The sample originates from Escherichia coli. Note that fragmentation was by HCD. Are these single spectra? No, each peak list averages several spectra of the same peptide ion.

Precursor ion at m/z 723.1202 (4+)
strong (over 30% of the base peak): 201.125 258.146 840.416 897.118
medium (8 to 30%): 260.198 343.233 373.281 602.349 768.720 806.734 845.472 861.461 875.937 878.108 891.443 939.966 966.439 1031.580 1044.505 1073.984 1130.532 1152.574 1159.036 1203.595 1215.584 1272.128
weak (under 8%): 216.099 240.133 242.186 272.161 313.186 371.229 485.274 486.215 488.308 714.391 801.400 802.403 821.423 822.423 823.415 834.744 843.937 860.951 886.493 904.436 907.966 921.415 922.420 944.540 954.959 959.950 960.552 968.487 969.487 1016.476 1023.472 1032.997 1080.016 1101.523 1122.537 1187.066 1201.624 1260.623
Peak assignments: 260.20 y(2) +LK, 373.28 y(3) +I, 488.31 y(4) +D, 602.35 y(5) +N, 1201.62 y(10), 860.95 y(14)^2, 1152.57 y(19)^2, 768.72 y(19)^3, 806.73 y(20)^3 +N, 840.42 y(21)^3 +T, 878.11 y(22)^3 +I, 897.12 y(23)^3 +G, 201.13 b(2) +SL, 258.15 b(3) +G, 371.23 b(4) +I, 242.19 y(2)-H2O, 240.13 b(3)-H2O, 343.23 a(4), 216.10 int(TN), 272.16 int(GIT), 861.46 y(14)^2 iso1
Likeliest peptide: SLGITNPEEIDRYSLRQEAN(deam)NDILK
ID confidence: 0.75
Not ruled out: SLGITNPEEIDRYSLRQEANN(deam)DILK, 0.10
Species: Escherichia coli